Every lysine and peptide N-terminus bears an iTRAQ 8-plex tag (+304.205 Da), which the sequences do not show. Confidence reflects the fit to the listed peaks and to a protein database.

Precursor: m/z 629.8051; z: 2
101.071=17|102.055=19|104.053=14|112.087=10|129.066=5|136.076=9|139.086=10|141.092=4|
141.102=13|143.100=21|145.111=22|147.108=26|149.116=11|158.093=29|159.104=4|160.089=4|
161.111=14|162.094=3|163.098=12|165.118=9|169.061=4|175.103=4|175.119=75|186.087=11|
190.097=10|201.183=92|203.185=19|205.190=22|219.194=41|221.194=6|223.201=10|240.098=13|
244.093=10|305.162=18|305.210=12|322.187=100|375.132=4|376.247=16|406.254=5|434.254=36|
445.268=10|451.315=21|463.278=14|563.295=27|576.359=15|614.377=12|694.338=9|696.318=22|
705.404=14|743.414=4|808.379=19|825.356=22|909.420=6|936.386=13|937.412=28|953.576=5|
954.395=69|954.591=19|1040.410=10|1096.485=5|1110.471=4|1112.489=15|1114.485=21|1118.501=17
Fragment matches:
  175.119 y1
  322.187 y2
  696.318 y5
  825.356 y6
  434.254 b1
  563.295 b2
  694.338 b3
  808.379 b4
  937.412 b5
  158.093 y1-17
  305.162 y2-17
  406.254 a1
  375.132 int EMN
  102.055 imm E
  104.053 imm M
  112.087 imm R-17
  305.210 cleaved tag
Assignment: EEMNEFR
Probability correct: 0.99
Mods: only the fixed ones; Formula: C46[13C]7H83N14[15N]O18S; Calculated mass: 1257.5966 Da; Share of listed intensity explained: 39%; Protein: Internexin neuronal intermediate filament protein, alpha b (A0A3Q1F529); Taxon: Acanthochromis polyacanthus; Measured neutral mass: 1257.596 Da; Order taken from the database: none

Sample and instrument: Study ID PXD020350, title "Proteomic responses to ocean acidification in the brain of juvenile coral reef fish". Sample species: Acanthochromis polyacanthus. Recorded for this sample: material: whole brain; time: juvenile, 5 weeks old; extract: protein, tryptic peptides, SCX fractionated; mixed channels: control and elevated CO2 (short-term, long-term, inter-generational) for sensitive and tolerant parental phenotypes. The protease here was trypsin. Instrument for these spectra: Q Exactive HF.